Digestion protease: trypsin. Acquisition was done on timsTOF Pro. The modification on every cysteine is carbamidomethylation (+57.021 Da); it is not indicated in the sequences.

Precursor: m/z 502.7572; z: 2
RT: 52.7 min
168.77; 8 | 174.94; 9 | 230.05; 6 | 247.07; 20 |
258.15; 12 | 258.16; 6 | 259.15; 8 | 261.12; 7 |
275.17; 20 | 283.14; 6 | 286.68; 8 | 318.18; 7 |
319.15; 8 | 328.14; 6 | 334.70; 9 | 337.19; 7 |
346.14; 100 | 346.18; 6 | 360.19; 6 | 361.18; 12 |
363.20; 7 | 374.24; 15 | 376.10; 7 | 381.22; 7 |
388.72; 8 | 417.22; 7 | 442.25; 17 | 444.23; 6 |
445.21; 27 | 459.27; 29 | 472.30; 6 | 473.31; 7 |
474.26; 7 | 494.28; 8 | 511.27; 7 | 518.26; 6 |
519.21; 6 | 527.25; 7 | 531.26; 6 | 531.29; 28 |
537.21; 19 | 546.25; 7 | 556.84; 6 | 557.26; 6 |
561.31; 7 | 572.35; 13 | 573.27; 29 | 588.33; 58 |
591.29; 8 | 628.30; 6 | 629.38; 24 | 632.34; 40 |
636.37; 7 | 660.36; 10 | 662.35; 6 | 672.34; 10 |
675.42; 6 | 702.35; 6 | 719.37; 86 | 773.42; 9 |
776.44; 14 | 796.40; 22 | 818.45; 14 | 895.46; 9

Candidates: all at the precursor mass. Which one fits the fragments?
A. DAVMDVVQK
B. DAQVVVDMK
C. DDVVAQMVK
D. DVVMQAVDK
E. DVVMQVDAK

The answer is A.

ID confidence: 99%
Marked peaks:
275.17: y2+
346.14: int(VMD)
360.19: y6++
374.24: y3+
445.21: int(VMDV)
473.31: y4+
588.33: y5+
702.35: y6-NH3+
719.37: y6+
818.45: y7+